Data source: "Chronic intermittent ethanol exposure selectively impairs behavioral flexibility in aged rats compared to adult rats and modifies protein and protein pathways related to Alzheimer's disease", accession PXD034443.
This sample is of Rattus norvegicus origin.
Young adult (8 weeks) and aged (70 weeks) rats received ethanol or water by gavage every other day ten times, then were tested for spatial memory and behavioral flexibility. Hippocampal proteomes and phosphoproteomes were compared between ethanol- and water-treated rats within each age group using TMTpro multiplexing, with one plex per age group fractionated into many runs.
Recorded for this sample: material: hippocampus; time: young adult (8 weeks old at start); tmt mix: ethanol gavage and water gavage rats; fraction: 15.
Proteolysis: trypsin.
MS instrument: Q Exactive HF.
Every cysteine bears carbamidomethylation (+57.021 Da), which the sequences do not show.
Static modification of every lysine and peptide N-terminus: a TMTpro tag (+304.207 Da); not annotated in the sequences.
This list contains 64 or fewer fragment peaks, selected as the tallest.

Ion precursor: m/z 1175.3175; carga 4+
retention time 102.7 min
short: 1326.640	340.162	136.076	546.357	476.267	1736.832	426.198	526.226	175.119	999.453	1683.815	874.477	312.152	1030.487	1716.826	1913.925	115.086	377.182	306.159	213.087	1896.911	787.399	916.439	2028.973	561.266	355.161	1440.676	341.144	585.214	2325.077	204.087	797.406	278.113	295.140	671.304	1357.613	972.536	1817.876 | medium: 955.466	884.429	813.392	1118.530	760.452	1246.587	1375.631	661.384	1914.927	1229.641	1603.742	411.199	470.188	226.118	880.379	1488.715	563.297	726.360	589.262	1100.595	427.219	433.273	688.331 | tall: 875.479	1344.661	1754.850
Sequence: QIDVDPQEDPQNAPDVNYVVENPTLDLEQYAASYSGLMR [near certain]
Modified residues: only the fixed ones
Molecular formula: C198[13C]7H314N50[15N]2O72S
Bond coverage: 28 of 38
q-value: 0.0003
Protein: COP9 signalosome complex subunit 1 (Gps1, P97834)
Order not shown by the fragments: P10-N12, P14-E21, G36-L37
Annotation: 875.479 [b5] | 1344.661 [b9] | 1754.850 [b13] | 955.466 [y9] | 884.429 [y8] | 813.392 [y7] | 1118.530 [y10] | 760.452 [b4] | 1246.587 [y11] | 1375.631 [y12] | 661.384 [b3] | 1914.927 [y17] | 1229.641 [b8] | 1603.742 [y14] | 411.199 [int. PQNA] | 470.188 [int. DPQE] | 226.118 [int. PQ] | 1488.715 [y13] | 563.297 [y5] | 726.360 [y6] | 589.262 [int. PDVNY] | 1100.595 [b7] | 427.219 [int. PTLD] | 433.273 [b1] | 688.331 [int. PDVNYV] | 1326.640 [b9-H2O] | 340.162 [int. PQN] | 136.076 [imm(Y)] | 546.357 [b2] | 476.267 [y4] | 1736.832 [b13-H2O] | 426.198 [int. PDVN] | 175.119 [y1] | 1683.815 [b12] | 1716.826 [y15] | 377.182 [int. VNY] | 306.159 [y2] | 213.087 [int. DP] | 1896.911 [y17-H2O] | 2028.973 [y18] | 355.161 [int. PQE] | 341.144 [int. DPQ] | 2325.077 [b18-H2O] | 278.113 [int. NY] | 1357.613 [y12-H2O] | 972.536 [b6] | 1817.876 [y16]